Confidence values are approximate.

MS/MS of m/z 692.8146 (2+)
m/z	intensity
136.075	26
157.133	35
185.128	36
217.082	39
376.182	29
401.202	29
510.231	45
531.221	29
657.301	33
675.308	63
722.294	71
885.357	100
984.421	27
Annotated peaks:
| m/z | ion |
|---|---|
| 376.182 | y4 |
| 722.294 | y8 |
| 885.357 | y9 |
| 984.421 | y10 |
| 657.301 | y13^2 |
| 185.128 | b2 |
| 401.202 | b4 |
| 157.133 | a2 |
| 217.082 | int SE |
| 136.075 | immonium Y |
Candidate sequences:
#1 ALSEVYGSSDGGDK (very likely, 90%)
Mods: none
Calculated monoisotopic mass: 1383.6154 Da
Stretches of unproven order: S3-E4, G7-D10, G11-K14

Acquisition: Protease: trypsin. The experiment used Orbitrap Astral as its mass spectrometer.